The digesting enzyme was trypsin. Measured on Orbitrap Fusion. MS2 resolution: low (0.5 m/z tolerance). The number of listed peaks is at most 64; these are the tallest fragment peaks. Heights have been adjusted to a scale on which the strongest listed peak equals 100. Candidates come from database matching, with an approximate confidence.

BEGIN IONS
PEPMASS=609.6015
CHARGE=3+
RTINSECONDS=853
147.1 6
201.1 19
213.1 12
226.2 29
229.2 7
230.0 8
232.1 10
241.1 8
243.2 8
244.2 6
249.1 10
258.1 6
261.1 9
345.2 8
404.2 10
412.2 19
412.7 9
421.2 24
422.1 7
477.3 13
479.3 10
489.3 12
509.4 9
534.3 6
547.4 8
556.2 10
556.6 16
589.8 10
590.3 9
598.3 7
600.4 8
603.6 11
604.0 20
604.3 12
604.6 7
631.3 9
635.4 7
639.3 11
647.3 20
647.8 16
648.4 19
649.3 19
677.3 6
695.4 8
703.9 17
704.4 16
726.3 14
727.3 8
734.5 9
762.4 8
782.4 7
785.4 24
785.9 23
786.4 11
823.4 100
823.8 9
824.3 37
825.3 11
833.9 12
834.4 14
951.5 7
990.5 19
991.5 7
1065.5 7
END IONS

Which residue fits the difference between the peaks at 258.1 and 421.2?
Gap: 163.1 | Match: tyrosine (Y) | Residue mass: 163.1

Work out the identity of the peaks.
m/z 147.1: y1
m/z 479.3: y4
m/z 639.3: y5
m/z 726.3: y6
m/z 823.4: y7
m/z 412.2: y7^2+
m/z 951.5: y8
m/z 1065.5: y9
m/z 589.8: y10^2+
m/z 647.3: y11^2+
m/z 785.4: y13^2+
m/z 833.9: y14^2+
m/z 556.6: y14^3+
m/z 258.1: b2
m/z 421.2: b3
m/z 534.3: b4
m/z 762.4: b6
m/z 631.3: b5-18
m/z 230.0: a2
m/z 604.0: p-18^3+
m/z 727.3: y6 M+1

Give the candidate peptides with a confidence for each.
C(+57.02)PYLDINKPSC(+57.02)GC(+57.02)DK, probability 0.99